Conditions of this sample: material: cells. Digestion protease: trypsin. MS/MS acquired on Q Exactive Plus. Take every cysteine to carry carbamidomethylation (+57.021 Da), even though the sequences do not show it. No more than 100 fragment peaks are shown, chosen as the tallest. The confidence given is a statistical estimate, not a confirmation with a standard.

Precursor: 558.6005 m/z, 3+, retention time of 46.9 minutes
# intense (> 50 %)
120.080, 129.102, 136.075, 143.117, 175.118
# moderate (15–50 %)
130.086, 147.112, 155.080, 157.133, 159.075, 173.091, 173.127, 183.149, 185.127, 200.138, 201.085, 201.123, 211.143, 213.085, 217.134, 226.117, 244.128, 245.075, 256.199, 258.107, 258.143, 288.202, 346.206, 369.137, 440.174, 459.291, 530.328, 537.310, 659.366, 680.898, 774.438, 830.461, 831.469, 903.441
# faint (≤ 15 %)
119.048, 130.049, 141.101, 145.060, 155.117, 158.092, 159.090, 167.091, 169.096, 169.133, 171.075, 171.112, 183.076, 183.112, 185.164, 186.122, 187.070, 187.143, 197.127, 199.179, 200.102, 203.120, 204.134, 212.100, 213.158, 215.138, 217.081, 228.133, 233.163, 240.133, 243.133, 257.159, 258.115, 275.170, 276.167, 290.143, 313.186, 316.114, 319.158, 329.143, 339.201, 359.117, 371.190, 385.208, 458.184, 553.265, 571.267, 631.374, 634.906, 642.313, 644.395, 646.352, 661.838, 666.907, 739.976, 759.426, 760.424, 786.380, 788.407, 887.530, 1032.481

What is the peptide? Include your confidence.
  EAADALAEDEEALAQK [very high]

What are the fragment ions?
147.11,y1
275.17,y2
346.21,y3
459.29,y4
530.33,y5
659.37,y6
788.41,y7
903.44,y8
1032.48,y9
201.09,b2
458.18,b5
571.27,b6
642.31,b7
129.10,y1-H2O
130.09,y1-NH3
258.14,y2-NH3
257.16,y5-NH3++
183.08,b2-H2O
369.14,b4-H2O
440.17,b5-H2O
553.27,b6-H2O
173.09,a2
244.13,a3
258.11,AAD internal
313.19,LAQ internal
316.11,AED internal
329.14,AADA internal
371.19,ADAL internal
385.21,ALAE internal

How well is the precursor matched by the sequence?
The error is +0.3 ppm relative to the theoretical m/z of 558.6003.

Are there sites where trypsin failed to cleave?
Zero.

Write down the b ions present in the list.
b2, b5, b6 and b7.

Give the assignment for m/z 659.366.
m/z: 659.366 | Ion: y6 | Description: the last 6 residues (EALAQK), charge 1+